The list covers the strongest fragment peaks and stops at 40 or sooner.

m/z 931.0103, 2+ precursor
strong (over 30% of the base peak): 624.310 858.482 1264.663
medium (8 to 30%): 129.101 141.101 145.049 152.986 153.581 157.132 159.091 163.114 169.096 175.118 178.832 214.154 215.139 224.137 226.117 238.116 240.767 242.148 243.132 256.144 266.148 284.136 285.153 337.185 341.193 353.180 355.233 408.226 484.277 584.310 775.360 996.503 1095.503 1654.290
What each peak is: y1 (175.118) | y8 (858.482) | y11²⁺ (584.310) | y12 (1264.663) | b2 (242.148) | b3 (355.233) | b4 (484.277) | b2-H2O (224.137) | a2 (214.154) | int. AP-CO (141.101) | int. AP (169.096) | int. IE-CO (215.139) | int. APG (226.117) | int. IE (243.132)
Best hit: QLIELPPPDPTAPGIFR (90%)
Modifications: none; Formula: C87H137N21O24; Precursor mass error: -4.6 ppm; Bond coverage: 7 of 16; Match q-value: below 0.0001; From protein: Putative Ubiquinone/menaquinone biosynthesis methyltransferase UbiE (NITMOv2_4119, A0A0K2GHU6); Protein positions: 176-192; Taxon: Nitrospira moscoviensis; Neutral mass: 1860.006 Da

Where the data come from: Sample source (organism): Nitrospira moscoviensis. Experimental condition: run type: fraction series; strain: M-1; genome: NZ_CP011801.1; material: cells; medium: NOB mineral salts medium with nitrite; setting: membrane bioreactor, steady state; extract: soluble protein fraction, high pH reversed-phase fractionated; fraction: high pH fraction 8. Protein digestion was performed with trypsin. The spectra were recorded on Q Exactive.